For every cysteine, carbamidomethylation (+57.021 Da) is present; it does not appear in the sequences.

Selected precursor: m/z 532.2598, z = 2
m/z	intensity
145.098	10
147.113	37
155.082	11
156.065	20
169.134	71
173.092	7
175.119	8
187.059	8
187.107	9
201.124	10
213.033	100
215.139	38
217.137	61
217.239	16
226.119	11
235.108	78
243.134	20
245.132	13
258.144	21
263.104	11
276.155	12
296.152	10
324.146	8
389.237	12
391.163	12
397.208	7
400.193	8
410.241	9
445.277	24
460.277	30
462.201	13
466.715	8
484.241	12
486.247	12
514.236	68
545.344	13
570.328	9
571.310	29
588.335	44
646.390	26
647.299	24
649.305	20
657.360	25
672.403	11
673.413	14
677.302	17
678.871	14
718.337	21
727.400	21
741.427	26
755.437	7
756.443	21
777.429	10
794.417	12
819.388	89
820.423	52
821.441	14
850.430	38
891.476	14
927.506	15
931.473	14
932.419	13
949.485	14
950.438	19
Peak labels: y1 = 147.113; a2 = 217.137; b2 = 245.132; y3 = 397.208; y8-H2O²⁺ = 466.715; y4 = 484.241; y5 = 647.299; b6-H2O = 649.305; y6 = 718.337; y7 = 819.388; y8-H2O = 932.419; y8 = 950.438
Match: LMTAYSSYK
Posterior probability: 0.99
Formula: C48H74N10O15S | Theoretical neutral mass: 1062.5056 Da | Error: -0.5 ppm | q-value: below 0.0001 | Protein match: Protein sel-1 homolog 1 (SEL1L, F1MGJ5) | Position in protein: 559-567 | Organism: Bos taurus | Neutral mass: 1062.505 Da | Order not shown by the fragments: S7-Y8

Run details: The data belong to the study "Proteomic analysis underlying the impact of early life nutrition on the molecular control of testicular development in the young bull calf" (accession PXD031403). Sampled organism(s): Bos taurus. Experimental condition: material: testes parenchyma. Digest: trypsin. Recorded with HCD fragmentation (instrument: Q Exactive).